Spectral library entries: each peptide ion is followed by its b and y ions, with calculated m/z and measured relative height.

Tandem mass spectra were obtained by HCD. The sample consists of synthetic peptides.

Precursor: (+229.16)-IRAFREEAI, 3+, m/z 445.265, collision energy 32
132.102 100 y1
203.139 28 y2
250.181 36 b2++
285.700 8 b3++
343.254 20 b1
437.285 16 b5++
501.806 12 b6++
566.327 32 b7++
601.846 20 b8++
617.325 16 y5
764.394 8 y6
835.431 20 y7

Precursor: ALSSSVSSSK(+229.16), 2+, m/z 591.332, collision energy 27
185.128 8 b2
376.276 11 y1
446.225 7 b5
463.308 24 y2
499.272 12 y8++
550.340 37 y3
632.325 8 b7
637.372 100 y4
736.440 30 y5
823.472 18 y6
910.504 11 y7
997.536 6 y8

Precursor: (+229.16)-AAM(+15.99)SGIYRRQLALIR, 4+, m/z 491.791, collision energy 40
175.119 100 y1
288.203 15 y2
301.207 36 b1
372.244 84 b2
401.287 28 y3
417.899 2 b9+++
434.610 2 y10+++
435.288 9 y7++
453.617 44 y11+++
472.324 39 y4
482.628 23 y12+++
498.280 1 b11+++
519.280 7 b3
521.959 3 b12+++
555.319 2 y14+++
559.654 2 b13+++
585.408 15 y5
594.870 6 y9++
663.333 4 b5
679.923 3 y11++
713.467 11 y6
723.439 5 y12++

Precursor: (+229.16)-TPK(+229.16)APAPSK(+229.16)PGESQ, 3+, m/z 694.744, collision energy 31
147.076 3 y1
234.108 4 y2
331.218 49 b1
393.268 14 b3++
428.786 66 b4++
477.313 7 b5++
512.831 100 b6++
517.225 37 y5
529.788 17 y8++
561.358 2 b7++
604.874 6 b8++
613.833 7 y10++
783.503 19 b9++
785.529 2 b3
827.980 1 y12++
856.566 5 b4
874.483 2 y6
876.506 38 y13++
925.061 1 b12++
968.577 1 b13++
1024.656 4 b6
1058.568 24 y8
1129.605 2 y9
1226.658 8 y10
1297.695 2 y11

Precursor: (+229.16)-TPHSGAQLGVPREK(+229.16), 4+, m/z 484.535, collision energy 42
283.168 34 b3++
326.684 18 b4++
331.218 100 b1
355.195 26 b5++
376.276 44 y1
379.740 9 y4++
390.714 14 b6++
428.271 11 b2
429.274 4 y5++
454.743 13 b7++
457.785 26 y6++
505.318 10 y2
514.327 24 y7++
539.796 3 b9++
565.330 9 b3
578.356 19 y8++
613.875 11 y9++
642.385 19 y10++
652.362 4 b4
685.901 30 y11++
758.472 8 y4
914.562 4 y6

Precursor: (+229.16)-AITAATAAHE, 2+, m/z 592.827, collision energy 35
285.119 100 y2
301.207 17 b1
356.156 18 y3
414.291 18 b2
427.194 5 y4
515.339 11 b3
586.376 17 b4
657.413 22 b5
758.461 21 b6
829.498 22 b7
900.535 29 b8

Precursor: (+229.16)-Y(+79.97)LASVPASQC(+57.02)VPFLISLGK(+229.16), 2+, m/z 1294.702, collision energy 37
376.276 24 y1
433.297 41 y2
473.200 44 b1
546.381 18 y3
586.284 30 b2
633.413 73 y4
657.321 50 b3
744.353 57 b4
746.497 27 y5
843.422 53 b5
859.581 16 y6
1011.511 7 b7
1103.703 100 y8
1202.771 8 y9
1362.802 5 y10
1386.633 8 b10
1485.701 11 b11
1490.860 3 y11
1577.892 6 y12
1745.982 25 y14

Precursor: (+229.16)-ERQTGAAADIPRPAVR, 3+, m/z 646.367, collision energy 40
175.119 53 y1
258.161 5 b2++
348.219 17 y6++
359.213 5 b1
401.224 3 b5++
404.761 100 y7++
436.743 5 b6++
442.277 23 y4
472.262 5 b7++
507.780 3 b8++
515.314 5 b2
565.294 53 b9++
597.341 3 y12++
621.836 8 b10++
647.865 3 y13++
695.431 4 y6
711.894 3 y14++
808.515 4 y7
832.458 4 b14++
872.479 2 b6
881.992 8 b15++
943.516 2 b7
1014.553 3 b8
1129.580 45 b9
1242.664 2 b10

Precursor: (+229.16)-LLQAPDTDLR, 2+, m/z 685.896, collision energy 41
175.119 32 y1
288.203 100 y2
343.254 33 b1
403.230 2 y3
456.338 23 b2
504.278 13 y4
584.397 33 b3
655.434 14 b4
716.357 4 y6
787.394 3 y7
867.514 3 b6
915.453 2 y8
1028.537 4 y9
1083.588 3 b8

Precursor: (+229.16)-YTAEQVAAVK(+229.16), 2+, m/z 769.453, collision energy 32
376.276 89 y1
393.234 58 b1
475.344 52 y2
494.281 35 b2
546.381 57 y3
565.318 30 b3
617.418 82 y4
694.361 73 b4
716.487 40 y5
822.419 100 b5
844.545 39 y6
921.488 76 b6
973.588 34 y7
992.525 73 b7
1044.625 37 y8
1063.562 69 b8
1145.673 59 y9
1162.631 52 b9

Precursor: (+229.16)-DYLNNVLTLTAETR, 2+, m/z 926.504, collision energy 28
175.119 25 y1
276.167 69 y2
345.197 45 b1
508.260 28 b2
577.294 11 y5
621.345 34 b3
735.387 22 b4
791.426 22 y7
849.430 25 b5
904.510 100 y8
948.499 31 b6
1003.578 15 y9
1061.583 28 b7
1117.621 11 y10
1162.631 17 b8
1231.664 29 y11
1344.748 26 y12
1507.812 28 y13
1576.842 21 b12

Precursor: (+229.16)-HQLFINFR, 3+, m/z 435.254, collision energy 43
175.119 32 y1
184.118 27 b1++
248.147 34 b2++
304.690 2 b3++
322.187 11 y2
367.229 100 b1
436.230 18 y3
495.288 36 b2
549.314 17 y4
608.372 5 b3
696.383 12 y5
809.467 2 y6